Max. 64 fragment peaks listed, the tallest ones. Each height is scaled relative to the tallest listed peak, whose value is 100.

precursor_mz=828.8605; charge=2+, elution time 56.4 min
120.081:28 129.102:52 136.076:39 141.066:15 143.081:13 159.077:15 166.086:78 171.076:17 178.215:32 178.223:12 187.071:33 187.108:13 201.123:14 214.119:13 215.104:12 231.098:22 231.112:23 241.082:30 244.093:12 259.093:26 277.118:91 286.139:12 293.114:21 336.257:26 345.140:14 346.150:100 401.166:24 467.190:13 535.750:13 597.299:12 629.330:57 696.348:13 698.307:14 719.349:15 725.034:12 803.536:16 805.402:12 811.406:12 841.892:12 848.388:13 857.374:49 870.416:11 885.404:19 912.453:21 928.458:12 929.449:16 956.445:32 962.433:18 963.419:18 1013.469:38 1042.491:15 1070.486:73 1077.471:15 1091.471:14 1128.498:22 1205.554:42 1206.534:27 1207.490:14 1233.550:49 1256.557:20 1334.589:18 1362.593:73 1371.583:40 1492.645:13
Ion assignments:
166.086 → y1 +F
1013.469 → y8
1128.498 → y9 +D
1256.557 → y10 +Q
1371.583 → y11 +D
187.071 → b2 +AD
286.139 → b3 +V
401.166 → b4 +D
857.374 → b8
956.445 → b9 +V
1070.486 → b10 +N
535.750 → b10(2+)
1233.550 → b11 +Y
1362.593 → b12 +E
277.118 → y2-H2O
159.077 → a2
1042.491 → a10
1205.554 → a11
1334.589 → a12
187.108 → int(DV-CO)
214.119 → int(VN)
215.104 → int(DV)
231.098 → int(EE-CO)
241.082 → int(EE-H2O)
244.093 → int(DQ)
259.093 → int(EE)
293.114 → int(YE)
120.081 → F immonium
136.076 → Y immonium
Rank 1: ADVDQDGRVNYEEF
Probability correct: 99%
Could also be: none close
Modified residues: none
Share of listed intensity explained: 57%
From protein: Calmodulin-like protein 5 (CALML5, Q9NZT1)
Location: 126-139
Order taken from the database: A1-D2, G7-R8

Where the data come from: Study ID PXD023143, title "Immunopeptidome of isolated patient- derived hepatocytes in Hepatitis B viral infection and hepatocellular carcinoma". organism=Homo sapiens. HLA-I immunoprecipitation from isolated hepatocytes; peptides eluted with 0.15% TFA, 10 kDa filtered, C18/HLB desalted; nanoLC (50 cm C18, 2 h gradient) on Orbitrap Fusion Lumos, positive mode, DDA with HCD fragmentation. Sample details: extract: HLA-I bound peptides (immunoprecipitation). These peptides were analyzed without prior protease digestion. The mass spectrometer used was Orbitrap Fusion Lumos, with HCD as the fragmentation method.